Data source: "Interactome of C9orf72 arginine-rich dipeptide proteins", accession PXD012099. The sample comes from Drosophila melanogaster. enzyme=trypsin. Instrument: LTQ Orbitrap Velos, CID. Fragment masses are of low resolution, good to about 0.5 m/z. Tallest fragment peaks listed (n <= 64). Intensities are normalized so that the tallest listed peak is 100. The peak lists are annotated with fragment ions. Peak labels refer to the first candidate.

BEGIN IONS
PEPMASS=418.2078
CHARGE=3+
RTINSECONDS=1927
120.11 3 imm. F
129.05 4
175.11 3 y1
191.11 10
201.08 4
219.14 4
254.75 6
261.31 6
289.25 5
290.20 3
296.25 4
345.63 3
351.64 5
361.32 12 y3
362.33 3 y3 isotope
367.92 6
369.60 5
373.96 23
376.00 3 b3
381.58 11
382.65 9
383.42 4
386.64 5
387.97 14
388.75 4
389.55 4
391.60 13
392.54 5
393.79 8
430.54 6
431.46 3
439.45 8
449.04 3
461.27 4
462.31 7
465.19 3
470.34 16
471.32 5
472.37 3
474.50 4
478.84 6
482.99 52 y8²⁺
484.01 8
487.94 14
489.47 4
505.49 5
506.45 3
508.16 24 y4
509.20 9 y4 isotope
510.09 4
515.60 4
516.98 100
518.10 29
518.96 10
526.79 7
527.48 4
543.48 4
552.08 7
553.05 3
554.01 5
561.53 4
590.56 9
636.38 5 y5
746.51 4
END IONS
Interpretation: (+57.02)-C(+57.02)ASIQKFGER
ID confidence: low
Could also be: (+57.02)-C(+57.02)ASLQKFGER [low]